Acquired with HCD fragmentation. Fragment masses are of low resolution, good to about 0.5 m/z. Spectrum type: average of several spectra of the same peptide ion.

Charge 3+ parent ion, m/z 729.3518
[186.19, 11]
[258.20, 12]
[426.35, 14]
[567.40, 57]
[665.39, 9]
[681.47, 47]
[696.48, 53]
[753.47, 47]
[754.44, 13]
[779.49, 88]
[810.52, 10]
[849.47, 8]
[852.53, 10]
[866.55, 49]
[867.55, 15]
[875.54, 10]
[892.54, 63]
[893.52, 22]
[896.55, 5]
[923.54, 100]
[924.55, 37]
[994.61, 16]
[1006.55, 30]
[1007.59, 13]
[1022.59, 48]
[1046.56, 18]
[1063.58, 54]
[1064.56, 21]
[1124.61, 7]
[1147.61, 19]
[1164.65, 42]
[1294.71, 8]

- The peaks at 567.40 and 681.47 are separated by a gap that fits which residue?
  Observed 114.07, residue mass 114.04, matched to asparagine (N).

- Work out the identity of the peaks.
  567.40 (y5); 681.47 (y6); 892.54 (y8); 1006.55 (y9); 1063.58 (y10); 1164.65 (y11); 186.19 (b2); 696.48 (b6); 866.55 (b8); 923.54 (b9); 1022.59 (b10); 1294.71 (b13); 810.52 (b16 2+); 875.54 (y8-NH3); 1046.56 (y10-NH3); 1147.61 (y11-NH3); 849.47 (b8-NH3); 426.35 (a4); 994.61 (a10); 753.47 (b7 or b15 2+); 867.55 (b8 iso1); 893.52 (y8 iso1); 924.55 (b9 iso1); 1007.59 (y9 iso1); 1064.56 (y10 iso1)

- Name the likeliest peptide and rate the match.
  ANMHELGLGVTGNNPNYGTAR 0.99

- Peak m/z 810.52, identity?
  m/z 810.52 corresponds to b16 2+, i.e. the first 16 residues (ANMHELGLGVTGNNPN), charge 2+.

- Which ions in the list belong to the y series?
  y5, y6, y8, y9, y10 and y11.

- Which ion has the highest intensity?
  Ion b9 is the peak at m/z 923.54: the first 9 residues (ANMHELGLG), charge 1+.

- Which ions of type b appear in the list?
  b2, b6, b8, b9, b10, b13 and b16.